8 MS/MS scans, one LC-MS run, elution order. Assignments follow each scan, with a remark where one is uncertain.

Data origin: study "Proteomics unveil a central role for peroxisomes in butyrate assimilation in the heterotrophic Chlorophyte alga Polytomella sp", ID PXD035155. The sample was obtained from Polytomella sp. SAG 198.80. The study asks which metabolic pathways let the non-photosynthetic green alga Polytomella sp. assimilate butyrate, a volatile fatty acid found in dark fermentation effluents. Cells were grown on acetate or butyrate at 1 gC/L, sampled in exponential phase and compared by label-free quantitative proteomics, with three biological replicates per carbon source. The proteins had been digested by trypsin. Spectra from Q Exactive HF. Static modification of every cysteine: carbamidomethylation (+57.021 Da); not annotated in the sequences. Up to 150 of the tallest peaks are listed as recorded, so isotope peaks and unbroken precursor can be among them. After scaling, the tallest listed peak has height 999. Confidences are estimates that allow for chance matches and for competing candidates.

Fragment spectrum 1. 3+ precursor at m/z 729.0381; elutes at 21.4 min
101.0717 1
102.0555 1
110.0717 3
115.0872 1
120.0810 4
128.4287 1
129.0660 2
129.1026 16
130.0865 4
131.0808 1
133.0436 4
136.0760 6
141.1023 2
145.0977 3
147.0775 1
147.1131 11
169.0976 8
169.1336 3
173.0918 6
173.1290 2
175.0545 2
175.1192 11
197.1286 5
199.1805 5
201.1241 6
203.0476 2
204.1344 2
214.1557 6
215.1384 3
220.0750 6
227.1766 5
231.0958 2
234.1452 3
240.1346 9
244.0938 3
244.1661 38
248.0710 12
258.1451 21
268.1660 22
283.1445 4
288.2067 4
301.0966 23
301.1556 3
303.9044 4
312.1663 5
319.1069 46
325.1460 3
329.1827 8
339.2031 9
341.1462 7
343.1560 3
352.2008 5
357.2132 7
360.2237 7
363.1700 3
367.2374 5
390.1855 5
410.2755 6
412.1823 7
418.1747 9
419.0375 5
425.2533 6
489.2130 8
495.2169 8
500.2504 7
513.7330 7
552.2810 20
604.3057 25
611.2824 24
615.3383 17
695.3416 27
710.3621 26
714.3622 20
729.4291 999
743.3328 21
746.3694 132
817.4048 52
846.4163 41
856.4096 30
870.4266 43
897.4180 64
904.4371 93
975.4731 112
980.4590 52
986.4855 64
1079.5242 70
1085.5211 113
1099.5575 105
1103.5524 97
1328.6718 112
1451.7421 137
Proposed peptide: CSAVAPAVVTQIDQGAQKDPK as its M+2 isotope
How sure: 99%
Mods: only the fixed ones
Chemical formula: C92H155N27O32S
Bond coverage: 10 of 20
Identified fragments:
y12: 1328.6718
y10: 1099.5575
b18-NH3 2+: 904.4371
y9: 986.4855
b3: 319.1069
y2: 244.1661
b3-H2O: 301.0966
internal VAP: 268.1660
internal SAV: 258.1451
y5: 615.3383
y1-H2O: 129.1026
b2: 248.0710
y1: 147.1131
b4: 418.1747
internal AVAP: 339.2031
internal APA: 240.1346
internal VTQ: 329.1827
b5: 489.2130
a2: 220.0750
y1-NH3: 130.0865
a1: 133.0436
immonium Q: 101.0717

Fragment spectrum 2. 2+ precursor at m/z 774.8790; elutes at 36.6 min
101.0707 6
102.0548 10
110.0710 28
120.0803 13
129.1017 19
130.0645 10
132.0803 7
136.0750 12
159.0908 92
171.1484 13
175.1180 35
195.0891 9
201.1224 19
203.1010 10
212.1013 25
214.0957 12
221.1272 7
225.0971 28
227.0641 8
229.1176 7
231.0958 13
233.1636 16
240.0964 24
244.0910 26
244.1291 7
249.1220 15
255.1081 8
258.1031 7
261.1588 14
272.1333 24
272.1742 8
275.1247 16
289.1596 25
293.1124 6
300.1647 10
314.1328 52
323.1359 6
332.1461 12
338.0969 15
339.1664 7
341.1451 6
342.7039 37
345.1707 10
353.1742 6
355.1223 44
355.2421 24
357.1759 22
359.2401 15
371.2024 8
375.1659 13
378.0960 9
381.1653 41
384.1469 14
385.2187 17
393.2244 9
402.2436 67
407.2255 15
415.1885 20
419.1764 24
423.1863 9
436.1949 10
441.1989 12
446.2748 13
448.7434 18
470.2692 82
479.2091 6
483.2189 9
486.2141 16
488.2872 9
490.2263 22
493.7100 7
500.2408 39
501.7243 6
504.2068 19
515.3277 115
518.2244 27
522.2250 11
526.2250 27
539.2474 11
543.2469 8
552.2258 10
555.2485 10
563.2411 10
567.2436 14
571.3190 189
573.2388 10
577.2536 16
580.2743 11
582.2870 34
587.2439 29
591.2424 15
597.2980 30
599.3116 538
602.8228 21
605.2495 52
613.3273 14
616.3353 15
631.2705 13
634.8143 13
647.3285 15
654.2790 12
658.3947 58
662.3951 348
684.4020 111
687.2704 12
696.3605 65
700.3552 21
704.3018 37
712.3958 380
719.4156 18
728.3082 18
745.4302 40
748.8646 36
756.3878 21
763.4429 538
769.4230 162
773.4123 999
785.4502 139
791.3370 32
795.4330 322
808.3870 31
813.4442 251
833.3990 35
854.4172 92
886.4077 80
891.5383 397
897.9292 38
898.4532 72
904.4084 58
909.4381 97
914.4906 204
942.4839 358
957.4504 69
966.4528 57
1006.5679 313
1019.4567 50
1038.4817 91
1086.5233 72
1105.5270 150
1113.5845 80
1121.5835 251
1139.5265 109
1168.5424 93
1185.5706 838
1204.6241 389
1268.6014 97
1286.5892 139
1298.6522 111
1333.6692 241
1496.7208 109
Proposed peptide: FLFTETGQTEFAR as its M+2 isotope
How sure: 65%
Identified fragments:
y11: 1286.5892
y10: 1139.5265
y8: 909.4381
y9: 1038.4817
y1: 175.1180
y7: 808.3870
a2: 233.1636
b2: 261.1588
immonium F: 120.0803
immonium E: 102.0548
y3: 393.2244
immonium Q: 101.0707

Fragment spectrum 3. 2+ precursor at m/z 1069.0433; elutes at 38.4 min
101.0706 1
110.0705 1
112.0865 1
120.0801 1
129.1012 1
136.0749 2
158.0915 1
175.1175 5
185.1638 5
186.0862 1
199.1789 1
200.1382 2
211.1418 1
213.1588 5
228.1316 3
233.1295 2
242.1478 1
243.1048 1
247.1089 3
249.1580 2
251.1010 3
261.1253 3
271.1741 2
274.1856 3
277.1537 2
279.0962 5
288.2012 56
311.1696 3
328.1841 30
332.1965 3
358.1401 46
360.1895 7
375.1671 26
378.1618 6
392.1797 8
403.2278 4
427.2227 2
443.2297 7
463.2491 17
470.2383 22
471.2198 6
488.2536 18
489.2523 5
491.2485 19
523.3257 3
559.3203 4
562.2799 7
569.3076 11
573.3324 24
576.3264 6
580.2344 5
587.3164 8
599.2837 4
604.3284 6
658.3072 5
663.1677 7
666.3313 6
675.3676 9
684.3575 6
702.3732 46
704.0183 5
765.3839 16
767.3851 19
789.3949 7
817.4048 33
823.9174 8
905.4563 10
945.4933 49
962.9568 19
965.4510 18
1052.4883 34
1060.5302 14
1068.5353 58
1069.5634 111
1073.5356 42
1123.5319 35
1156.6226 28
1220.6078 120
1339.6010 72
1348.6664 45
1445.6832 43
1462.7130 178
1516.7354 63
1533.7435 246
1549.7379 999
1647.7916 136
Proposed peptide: QVM[Oxidation]IVPISEASAEYAQEVR as its M+1 isotope
How sure: 90%
Mods: oxidation on M3
Chemical formula: C92H150N24O32S
Bond coverage: 12 of 18
Protein match: threonine--tRNA ligase (PPAR00522_LOCUS19218, A0A7S0VMW3)
Identified fragments:
y14: 1549.7379
y12: 1339.6010
b14-H2O: 1516.7354
p 2+: 1068.5353
b3-NH3: 358.1401
y10: 1123.5319
y9: 1052.4883
b3: 375.1671
b4-H2O: 470.2383
b4: 488.2536
y8: 965.4510
y6: 765.3839
b5-H2O: 569.3076
b5: 587.3164
internal VM[Oxidation]I: 360.1895
b4-NH3: 471.2198
b4 13C: 489.2523
y1: 175.1175
internal IV: 213.1588
internal IV-CO: 185.1638
y3: 403.2278
a5: 559.3203
b2: 228.1316
internal VM[Oxidation]: 247.1089
y2: 274.1856
b3-CH4SO: 311.1696
internal M[Oxidation]I: 261.1253
internal M[Oxidation]I-CO: 233.1295
a2: 200.1382
immonium Y: 136.0749
y1-NH3: 158.0915
a1: 101.0706
internal PI: 211.1418
immonium R-NH3: 112.0865

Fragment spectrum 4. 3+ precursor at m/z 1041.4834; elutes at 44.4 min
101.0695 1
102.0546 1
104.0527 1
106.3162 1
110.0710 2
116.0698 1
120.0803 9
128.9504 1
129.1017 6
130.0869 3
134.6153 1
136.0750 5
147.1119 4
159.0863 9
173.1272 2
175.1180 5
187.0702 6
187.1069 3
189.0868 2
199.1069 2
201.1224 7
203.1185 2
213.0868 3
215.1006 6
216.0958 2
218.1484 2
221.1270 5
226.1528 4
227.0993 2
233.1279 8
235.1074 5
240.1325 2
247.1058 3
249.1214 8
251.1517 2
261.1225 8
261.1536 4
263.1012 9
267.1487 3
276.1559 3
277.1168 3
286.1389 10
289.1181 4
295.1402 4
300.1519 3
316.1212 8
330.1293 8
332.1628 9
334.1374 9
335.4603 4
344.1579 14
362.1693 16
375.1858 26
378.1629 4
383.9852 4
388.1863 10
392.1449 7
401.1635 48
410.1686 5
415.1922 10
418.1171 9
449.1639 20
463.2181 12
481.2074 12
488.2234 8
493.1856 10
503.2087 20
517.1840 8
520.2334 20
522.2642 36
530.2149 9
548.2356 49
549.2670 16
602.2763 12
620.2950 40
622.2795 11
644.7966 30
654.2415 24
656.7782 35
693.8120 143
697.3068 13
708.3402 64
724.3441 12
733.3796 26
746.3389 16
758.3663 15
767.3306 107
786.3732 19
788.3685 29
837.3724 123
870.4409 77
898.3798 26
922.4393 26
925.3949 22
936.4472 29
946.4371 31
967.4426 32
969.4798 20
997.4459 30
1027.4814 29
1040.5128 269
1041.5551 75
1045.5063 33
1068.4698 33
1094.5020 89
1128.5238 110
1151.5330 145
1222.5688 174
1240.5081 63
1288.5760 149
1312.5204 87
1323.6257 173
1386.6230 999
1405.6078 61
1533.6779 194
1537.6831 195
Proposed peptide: STGELKGDGTVTFEDPYTAGSAVEWFNNK as its M+2 isotope
How sure: 90%
Mods: none
Chemical formula: C138H202N34O49
Bond coverage: 16 of 28
Protein match: RRM domain-containing protein (PPAR00522_LOCUS16056, A0A7S0YJD3)
Identified fragments:
b15: 1537.6831
y11: 1222.5688
y12: 1323.6257
y10: 1151.5330
y6: 837.3724
y9: 1094.5020
y5: 708.3402
y4: 522.2642
b11: 1045.5063
b10: 946.4371
y7: 936.4472
b11-H2O: 1027.4814
b8: 788.3685
internal PYT: 362.1693
internal PYT-H2O: 344.1579
internal VEW: 415.1922
internal TFED: 493.1856
immonium F: 120.0803
b5: 488.2234
y1-H2O: 129.1017
immonium Y: 136.0750
y1: 147.1119
y2: 261.1536
internal TFE: 378.1629
b6-NH3 2+: 300.1519
y1-NH3: 130.0869
internal AGS: 216.0958
b2: 189.0868
immonium E: 102.0546

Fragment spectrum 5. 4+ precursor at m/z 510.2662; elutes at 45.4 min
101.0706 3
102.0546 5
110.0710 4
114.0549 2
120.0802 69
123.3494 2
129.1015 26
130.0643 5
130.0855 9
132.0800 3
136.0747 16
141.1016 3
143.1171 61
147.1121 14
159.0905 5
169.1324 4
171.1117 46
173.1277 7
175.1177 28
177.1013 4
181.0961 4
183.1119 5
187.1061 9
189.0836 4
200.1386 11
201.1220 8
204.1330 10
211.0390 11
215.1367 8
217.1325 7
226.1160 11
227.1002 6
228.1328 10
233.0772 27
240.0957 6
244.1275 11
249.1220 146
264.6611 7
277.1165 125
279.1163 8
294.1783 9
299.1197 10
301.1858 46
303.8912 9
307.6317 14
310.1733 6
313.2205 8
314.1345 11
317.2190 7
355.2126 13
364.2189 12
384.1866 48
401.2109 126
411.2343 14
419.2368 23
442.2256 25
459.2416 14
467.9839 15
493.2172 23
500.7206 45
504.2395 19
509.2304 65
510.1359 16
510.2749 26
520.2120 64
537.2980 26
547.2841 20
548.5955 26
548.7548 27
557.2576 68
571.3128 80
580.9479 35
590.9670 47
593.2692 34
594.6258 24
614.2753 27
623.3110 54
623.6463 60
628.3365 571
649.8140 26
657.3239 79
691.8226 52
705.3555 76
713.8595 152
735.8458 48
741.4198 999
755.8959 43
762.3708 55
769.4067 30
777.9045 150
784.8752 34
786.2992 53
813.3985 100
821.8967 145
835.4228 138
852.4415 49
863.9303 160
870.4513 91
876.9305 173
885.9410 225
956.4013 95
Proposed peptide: VAPTDKLSILGLTDFQPGK + a calcium ion in place of two protons (+37.947 Da) (site open)
How sure: 90%
Identified fragments:
y16 2+: 885.9410
y16-H2O 2+: 876.9305
y13 2+: 713.8595
y14 2+: 777.9045
y15 2+: 835.4228
y12 2+: 657.3239
y13-NH3 2+: 705.3555
immonium F: 120.0802
y10 2+: 557.2576
a2: 143.1171
y17 3+ 13C: 623.6463
y17 3+: 623.3110
y16 3+: 590.9670
b2: 171.1117
y3: 301.1858
y9 2+: 500.7206
y14-NH3 2+: 769.4067
y10-NH3 2+: 548.7548
y1-H2O: 129.1015
internal PTDK: 442.2256
y4-H2O: 411.2343
y1: 147.1121
internal PTD: 314.1345
y2: 204.1330
y2-NH3: 187.1061
y1-NH3: 130.0855
immonium Q: 101.0706

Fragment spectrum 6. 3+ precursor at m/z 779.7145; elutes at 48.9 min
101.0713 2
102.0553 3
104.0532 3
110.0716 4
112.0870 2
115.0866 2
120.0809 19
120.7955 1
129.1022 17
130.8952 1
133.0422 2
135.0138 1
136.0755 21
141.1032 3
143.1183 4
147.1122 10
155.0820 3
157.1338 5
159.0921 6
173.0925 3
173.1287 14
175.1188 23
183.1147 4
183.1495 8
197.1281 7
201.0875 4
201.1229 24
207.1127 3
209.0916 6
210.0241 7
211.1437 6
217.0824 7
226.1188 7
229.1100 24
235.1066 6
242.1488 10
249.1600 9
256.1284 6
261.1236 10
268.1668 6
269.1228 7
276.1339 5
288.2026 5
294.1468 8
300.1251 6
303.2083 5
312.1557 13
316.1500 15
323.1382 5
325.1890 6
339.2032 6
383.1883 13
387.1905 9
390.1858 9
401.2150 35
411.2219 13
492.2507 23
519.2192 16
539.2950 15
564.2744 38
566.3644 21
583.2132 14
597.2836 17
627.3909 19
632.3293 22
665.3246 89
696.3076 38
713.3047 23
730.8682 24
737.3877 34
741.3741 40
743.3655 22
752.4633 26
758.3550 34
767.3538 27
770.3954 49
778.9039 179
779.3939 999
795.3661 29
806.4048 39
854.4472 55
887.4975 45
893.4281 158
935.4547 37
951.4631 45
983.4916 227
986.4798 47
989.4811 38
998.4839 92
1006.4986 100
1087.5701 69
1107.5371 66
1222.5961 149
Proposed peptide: RPGLDMALEMSELDLTYPER as its M+1 isotope
How sure: 99%
Mods: none
Chemical formula: C100H162N26O34S2
Bond coverage: 10 of 19
Identified fragments:
b9: 983.4916
y7: 893.4281
y10: 1222.5961
y5: 665.3246
b8: 854.4472
b7: 741.3741
y4: 564.2744
y8-NH3: 989.4811
y3: 401.2150
b9 2+: 492.2507
y1: 175.1188
immonium Y: 136.0755
b5: 539.2950
internal YP: 261.1236
internal SE: 217.0824
internal PGL: 268.1668
immonium M: 104.0532
internal PG: 155.0820
immonium E: 102.0553
immonium R-NH3: 112.0870

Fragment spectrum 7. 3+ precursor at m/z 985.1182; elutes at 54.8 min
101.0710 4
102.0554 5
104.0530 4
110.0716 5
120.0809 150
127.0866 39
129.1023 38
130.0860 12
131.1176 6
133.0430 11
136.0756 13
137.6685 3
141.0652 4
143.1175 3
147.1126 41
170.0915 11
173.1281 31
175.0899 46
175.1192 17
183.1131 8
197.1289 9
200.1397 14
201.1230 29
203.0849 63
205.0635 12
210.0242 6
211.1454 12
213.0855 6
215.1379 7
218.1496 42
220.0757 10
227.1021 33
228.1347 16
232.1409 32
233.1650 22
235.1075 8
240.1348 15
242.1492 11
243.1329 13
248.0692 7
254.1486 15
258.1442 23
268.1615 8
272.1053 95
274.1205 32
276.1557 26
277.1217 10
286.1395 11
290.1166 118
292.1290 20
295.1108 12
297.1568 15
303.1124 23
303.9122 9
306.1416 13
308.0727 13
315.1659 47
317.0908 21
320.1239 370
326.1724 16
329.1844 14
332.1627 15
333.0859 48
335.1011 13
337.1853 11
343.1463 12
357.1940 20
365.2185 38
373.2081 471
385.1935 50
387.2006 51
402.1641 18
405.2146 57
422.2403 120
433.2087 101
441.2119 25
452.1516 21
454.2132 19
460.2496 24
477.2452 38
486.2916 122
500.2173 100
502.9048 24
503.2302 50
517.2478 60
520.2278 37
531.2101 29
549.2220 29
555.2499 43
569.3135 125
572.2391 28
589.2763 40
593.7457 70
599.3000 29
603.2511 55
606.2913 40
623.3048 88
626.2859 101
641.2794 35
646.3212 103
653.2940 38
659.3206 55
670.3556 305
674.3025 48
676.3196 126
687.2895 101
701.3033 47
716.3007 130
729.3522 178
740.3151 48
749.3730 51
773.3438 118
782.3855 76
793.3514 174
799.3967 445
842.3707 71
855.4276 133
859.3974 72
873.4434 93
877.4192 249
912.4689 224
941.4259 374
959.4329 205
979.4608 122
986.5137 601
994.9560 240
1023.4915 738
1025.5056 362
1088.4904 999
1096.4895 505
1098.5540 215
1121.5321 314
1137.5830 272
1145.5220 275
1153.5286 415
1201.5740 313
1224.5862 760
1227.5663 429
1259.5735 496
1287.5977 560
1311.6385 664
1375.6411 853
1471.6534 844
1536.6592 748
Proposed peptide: AMSLNMGM[Oxidation]LASNEEAKEW[Dioxidation]IETFGFAK
How sure: 45%
Identified fragments:
y10: 1259.5735
y7: 799.3967
y20 2+: 1153.5286
y20-CH4SO 2+: 1121.5321
y6: 670.3556
y17 2+: 994.9560
y8: 912.4689
y16 2+: 959.4329
immonium F: 120.0809
y5: 569.3135
y4: 422.2403
b3: 290.1166
b7-H2O: 687.2895
b5-NH3: 500.2173
b3-H2O: 272.1053
b2: 203.0849
b5: 517.2478
y4-NH3: 405.2146
b4-H2O: 385.1935
internal SLN: 315.1659
a2: 175.0899
y2: 218.1496
y1: 147.1126
y3: 365.2185
y1-H2O: 129.1023
y2-NH3: 201.1230
internal NMG: 303.1124
internal ASNE: 402.1641
internal MSL: 332.1627
internal SLN-H2O: 297.1568
y2-H2O: 200.1397
internal EAK: 329.1844
y1-NH3: 130.0860
y3 2+: 183.1131
immonium E: 102.0554
immonium M: 104.0530

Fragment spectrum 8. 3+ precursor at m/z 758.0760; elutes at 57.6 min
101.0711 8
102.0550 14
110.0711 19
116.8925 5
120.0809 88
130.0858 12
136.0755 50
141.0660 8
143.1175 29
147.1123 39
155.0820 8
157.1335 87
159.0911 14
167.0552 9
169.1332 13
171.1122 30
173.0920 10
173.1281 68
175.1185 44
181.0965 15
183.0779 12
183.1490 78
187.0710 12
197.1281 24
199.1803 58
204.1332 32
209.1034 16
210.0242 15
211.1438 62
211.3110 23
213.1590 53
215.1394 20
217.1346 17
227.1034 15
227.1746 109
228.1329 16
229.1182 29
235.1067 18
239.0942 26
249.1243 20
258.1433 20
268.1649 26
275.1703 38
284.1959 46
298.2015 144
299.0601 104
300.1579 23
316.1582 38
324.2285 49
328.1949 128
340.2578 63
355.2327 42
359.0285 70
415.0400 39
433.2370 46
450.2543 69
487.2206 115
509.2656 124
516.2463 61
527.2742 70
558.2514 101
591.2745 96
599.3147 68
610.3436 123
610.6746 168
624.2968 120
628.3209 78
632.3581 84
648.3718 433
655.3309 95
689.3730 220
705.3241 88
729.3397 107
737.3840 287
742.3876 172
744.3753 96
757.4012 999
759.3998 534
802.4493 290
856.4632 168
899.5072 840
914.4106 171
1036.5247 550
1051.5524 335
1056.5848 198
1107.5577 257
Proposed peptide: ILIVGGGPTGVEAAGEILDAYAGK as its M+1 isotope
How sure: 90%
Mods: none
Chemical formula: C102H167N25O33
Bond coverage: 10 of 23
Protein match: FAD/NAD(P)-binding domain-containing protein (PPAR00522_LOCUS684, A0A7S0Y9J5)
Identified fragments:
y10: 1036.5247
y7: 737.3840
y11: 1107.5577
y5: 509.2656
y6: 624.2968
b2: 227.1746
b3: 340.2578
a2: 199.1803
immonium Y: 136.0755
y1: 147.1123
y3: 275.1703
y2: 204.1332
y3-NH3: 258.1433
immonium E: 102.0550
y1-NH3: 130.0858